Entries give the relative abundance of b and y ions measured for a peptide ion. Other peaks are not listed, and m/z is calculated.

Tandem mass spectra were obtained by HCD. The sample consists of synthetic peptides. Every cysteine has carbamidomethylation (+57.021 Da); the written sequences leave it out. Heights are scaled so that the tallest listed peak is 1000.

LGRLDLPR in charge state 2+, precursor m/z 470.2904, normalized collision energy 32
171.113 = 47 = b2
175.119 = 281 = y1
272.172 = 147 = y2
278.166 = 12 = b5++
327.214 = 103 = b3
334.708 = 5 = b6++
385.256 = 864 = y3
413.748 = 45 = y7++
500.283 = 112 = y4
555.325 = 1000 = b5
613.367 = 179 = y5
668.409 = 274 = b6
765.462 = 51 = b7

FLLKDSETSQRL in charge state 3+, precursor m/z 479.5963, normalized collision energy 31
132.102 = 68 = y1
252.150 = 32 = y4++
261.160 = 393 = b2
288.203 = 85 = y2
302.674 = 29 = y5++
374.244 = 25 = b3
416.262 = 358 = y3
503.294 = 921 = y4
532.273 = 728 = y9++
588.815 = 488 = y10++
604.341 = 896 = y5
617.366 = 54 = b5
645.357 = 197 = y11++
704.398 = 54 = b6
733.384 = 138 = y6
820.416 = 427 = y7
833.440 = 112 = b7
935.443 = 1000 = y8
1063.538 = 119 = y9

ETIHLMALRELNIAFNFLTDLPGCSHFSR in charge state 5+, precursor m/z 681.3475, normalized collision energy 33
175.119 = 88 = y1
262.151 = 42 = y2
284.126 = 11 = y7+++
316.477 = 17 = y8+++
354.171 = 15 = y9+++
397.174 = 28 = y6++
425.685 = 41 = y7++
474.211 = 1000 = y8++
481.241 = 63 = b4
530.753 = 211 = y9++
533.297 = 23 = b9++
546.278 = 59 = y4
588.267 = 112 = y10++
594.325 = 63 = b5
597.819 = 19 = b10++
633.310 = 63 = y5
638.791 = 275 = y11++
661.324 = 18 = y17+++
672.024 = 25 = b17+++
695.333 = 84 = y12++
711.382 = 418 = b12++
767.924 = 226 = b13++
803.443 = 397 = b14++
825.888 = 20 = y14++
850.362 = 102 = y7
876.977 = 71 = b15++
909.486 = 43 = b8
933.998 = 149 = b16++
947.415 = 468 = y8
1007.533 = 37 = b17++
1276.574 = 24 = y11
1421.757 = 17 = b12

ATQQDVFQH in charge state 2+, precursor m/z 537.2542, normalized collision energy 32
156.077 = 1000 = y1
173.092 = 250 = b2
265.640 = 6 = y4++
284.135 = 209 = y2
301.151 = 41 = b3
387.182 = 16 = y6++
429.209 = 25 = b4
431.204 = 615 = y3
451.212 = 44 = y7++
501.736 = 29 = y8++
530.272 = 168 = y4
544.236 = 23 = b5
643.305 = 8 = b6
645.299 = 275 = y5
773.358 = 170 = y6
790.373 = 2 = b7
901.416 = 53 = y7
1002.464 = 6 = y8

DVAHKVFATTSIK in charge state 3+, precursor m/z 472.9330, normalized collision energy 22
147.113 = 57 = y1
215.103 = 161 = b2
260.197 = 7 = y2
275.166 = 7 = y5++
286.140 = 20 = b3
310.684 = 6 = y6++
325.685 = 59 = b6++
347.229 = 5 = y3
384.219 = 46 = y7++
399.219 = 81 = b7++
423.199 = 14 = b4
433.753 = 20 = y8++
434.737 = 62 = b8++
448.277 = 22 = y4
485.261 = 17 = b9++
497.800 = 49 = y9++
549.324 = 98 = y5
551.294 = 45 = b5
566.330 = 182 = y10++
579.301 = 27 = b11++
601.848 = 1000 = y11++
620.361 = 118 = y6
635.843 = 8 = b12++
650.362 = 38 = b6
651.382 = 8 = y12++
767.430 = 97 = y7
866.498 = 36 = y8
868.468 = 5 = b8
994.593 = 38 = y9